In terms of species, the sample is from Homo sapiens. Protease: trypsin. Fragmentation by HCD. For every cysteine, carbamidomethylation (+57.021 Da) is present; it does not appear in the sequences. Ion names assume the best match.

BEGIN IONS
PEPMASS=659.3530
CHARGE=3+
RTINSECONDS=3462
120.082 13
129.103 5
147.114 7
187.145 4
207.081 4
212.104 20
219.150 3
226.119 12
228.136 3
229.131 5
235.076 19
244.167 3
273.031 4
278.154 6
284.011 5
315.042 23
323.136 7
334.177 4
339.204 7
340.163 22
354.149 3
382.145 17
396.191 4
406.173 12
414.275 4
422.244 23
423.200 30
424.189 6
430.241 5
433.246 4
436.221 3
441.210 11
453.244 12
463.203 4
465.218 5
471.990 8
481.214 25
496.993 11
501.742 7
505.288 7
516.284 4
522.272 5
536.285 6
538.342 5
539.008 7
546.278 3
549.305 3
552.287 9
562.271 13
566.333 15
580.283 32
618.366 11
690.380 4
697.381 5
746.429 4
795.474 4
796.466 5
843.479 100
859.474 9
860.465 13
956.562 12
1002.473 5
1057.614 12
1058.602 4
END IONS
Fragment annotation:
* 843.48 = y7
* 580.28 = b5
* 481.21 = b4
* 422.24 = y7 2+
* 340.16 = PNQ internal
* 212.10 = PN internal
* 235.08 = b2
* 382.15 = b3
* 566.33 = PQLNI internal
* 562.27 = b5-H2O
* 120.08 = immonium F
* 453.24 = PQLN internal
* 956.56 = y8
* 226.12 = PQ internal
* 1057.61 = y9
* 618.37 = y5
* 441.21 = PNQT internal
* 552.29 = a5
* 339.20 = LPQ internal
* 505.29 = y4
* 147.11 = y1
* 278.15 = y2
* 129.10 = y1-H2O
* 1002.47 = b9-H2O
* 207.08 = a2
* 746.43 = y6
* 334.18 = SFV internal
* 516.28 = b5-CH4SO
* 433.25 = SFVV internal
* 463.20 = b4-H2O
* 690.38 = y12-NH3 2+
* 354.15 = a3
* 228.14 = LN internal
Candidate peptides:
#1 M(ox)SFVVPNQTLPQLNIMK, probability 99%
PTMs: oxidation on M1; Error: +5.1 ppm; Share of listed intensity explained: 67%; Backbone bonds with an ion: 12 of 16; Protein match: Inositol polyphosphate 5-phosphatase OCRL (OCRL, Q01968); Residues: 397-413; Measured neutral mass: 1975.037 Da; Stretches of unproven order: M1-S2, P6-Q8, N14-I15